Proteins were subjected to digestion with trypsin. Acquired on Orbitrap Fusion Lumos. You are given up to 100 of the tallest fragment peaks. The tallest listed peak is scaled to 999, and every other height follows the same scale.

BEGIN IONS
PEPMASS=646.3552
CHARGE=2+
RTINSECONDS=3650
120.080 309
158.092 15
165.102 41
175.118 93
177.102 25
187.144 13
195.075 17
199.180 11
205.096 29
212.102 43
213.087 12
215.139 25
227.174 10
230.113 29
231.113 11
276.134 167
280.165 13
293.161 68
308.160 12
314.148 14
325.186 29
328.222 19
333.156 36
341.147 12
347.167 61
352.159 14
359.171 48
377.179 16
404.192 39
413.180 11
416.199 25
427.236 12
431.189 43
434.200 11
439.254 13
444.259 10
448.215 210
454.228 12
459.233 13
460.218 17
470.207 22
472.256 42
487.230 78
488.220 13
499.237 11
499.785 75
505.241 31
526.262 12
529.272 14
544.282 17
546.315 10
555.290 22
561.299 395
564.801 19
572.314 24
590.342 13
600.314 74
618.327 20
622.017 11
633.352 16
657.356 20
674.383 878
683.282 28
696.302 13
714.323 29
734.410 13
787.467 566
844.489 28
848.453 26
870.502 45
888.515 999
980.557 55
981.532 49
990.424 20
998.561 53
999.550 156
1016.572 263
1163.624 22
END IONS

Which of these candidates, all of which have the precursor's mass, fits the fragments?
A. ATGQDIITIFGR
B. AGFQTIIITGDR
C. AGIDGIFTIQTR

(B)
Compare the matched b and y ions: 2 for A, 13 for B and 2 for C.

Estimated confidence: 0.99
What each peak is:
| m/z | ion |
|---|---|
| 175.118 | y1 |
| 347.167 | y3 |
| 448.215 | y4 |
| 561.299 | y5 |
| 674.383 | y6 |
| 787.467 | y7 |
| 888.515 | y8 |
| 1016.572 | y9 |
| 276.134 | b3 |
| 404.192 | b4 |
| 505.241 | b5 |
| 618.327 | b6 |
| 844.489 | b8 |
| 158.092 | y1-NH3 |
| 431.189 | y4-NH3 |
| 657.356 | y6-NH3 |
| 870.502 | y8-H2O |
| 998.561 | y9-H2O |
| 999.550 | y9-NH3 |
| 499.785 | y9-H2O²⁺ |
| 487.230 | b5-H2O |
| 600.314 | b6-H2O |
| 177.102 | int. GF-CO |
| 187.144 | int. TI-CO |
| 199.180 | int. II-CO |
| 205.096 | int. GF |
| 212.102 | int. QT-H2O |
| 215.139 | int. TI |
| 227.174 | int. II |
| 230.113 | int. QT |
| 328.222 | int. TII |
| 333.156 | int. GFQ |
| 359.171 | int. FQT-H2O |
| 377.179 | int. FQT |
| 434.200 | int. GFQT |
| 120.080 | Imm-F |